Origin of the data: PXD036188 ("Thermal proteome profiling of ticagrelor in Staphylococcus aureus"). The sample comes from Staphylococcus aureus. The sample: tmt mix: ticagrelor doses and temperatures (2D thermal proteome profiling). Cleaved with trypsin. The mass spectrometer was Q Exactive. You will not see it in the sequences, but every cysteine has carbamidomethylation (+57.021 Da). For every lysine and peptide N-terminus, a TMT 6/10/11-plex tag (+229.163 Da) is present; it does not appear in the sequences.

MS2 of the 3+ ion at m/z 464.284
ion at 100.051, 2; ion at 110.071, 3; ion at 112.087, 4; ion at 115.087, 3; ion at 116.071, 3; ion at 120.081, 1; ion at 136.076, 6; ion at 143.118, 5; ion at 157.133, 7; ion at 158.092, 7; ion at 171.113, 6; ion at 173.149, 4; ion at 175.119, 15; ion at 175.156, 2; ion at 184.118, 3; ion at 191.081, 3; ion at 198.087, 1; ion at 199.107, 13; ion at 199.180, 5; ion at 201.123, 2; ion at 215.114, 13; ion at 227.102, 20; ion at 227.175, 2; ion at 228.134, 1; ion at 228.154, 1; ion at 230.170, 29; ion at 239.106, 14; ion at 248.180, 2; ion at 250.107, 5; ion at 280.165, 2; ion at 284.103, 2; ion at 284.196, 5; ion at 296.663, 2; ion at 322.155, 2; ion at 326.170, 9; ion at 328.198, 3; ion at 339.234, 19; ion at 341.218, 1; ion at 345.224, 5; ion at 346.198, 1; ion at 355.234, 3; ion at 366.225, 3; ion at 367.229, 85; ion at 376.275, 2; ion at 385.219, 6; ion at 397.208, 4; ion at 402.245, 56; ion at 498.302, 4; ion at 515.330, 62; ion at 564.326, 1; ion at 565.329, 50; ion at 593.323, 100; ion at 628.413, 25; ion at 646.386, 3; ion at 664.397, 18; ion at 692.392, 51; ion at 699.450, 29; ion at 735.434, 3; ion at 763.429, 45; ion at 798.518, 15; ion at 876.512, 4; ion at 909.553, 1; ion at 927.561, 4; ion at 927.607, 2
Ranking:
- HPEVAILGIGR (secure, 99%)
Modified residues: only the fixed ones; Elemental formula: C60[13C]4H108N17[15N]O16; Explained intensity: 91%; Bonds covered: 9 of 10; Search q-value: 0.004
Identified fragments:
593.323  b3
367.229  b1
515.330  y5
402.245  y4
692.392  b4
565.329  a3
763.429  b5
699.450  y7
230.170  whole tag
628.413  y6
227.102  PE internal
339.234  a1
664.397  a4
798.518  y8
175.119  y1
199.107  PE-CO internal
215.114  y2-NH3
326.170  PEV internal
158.092  y1-NH3
385.219  y4-NH3
171.113  VA internal
143.118  VA-CO internal
284.196  VAI internal
345.224  y3
199.180  IL-CO internal
876.512  b6
927.561  y9
397.208  PEVA internal
498.302  y5-NH3
112.087  immonium R-NH3
328.198  y3-NH3
355.234  AILG internal
735.434  a5
110.071  immonium H
184.118  b1²⁺
227.175  IL internal
341.218  LGIG internal
228.134  GIG internal
909.553  y9-H2O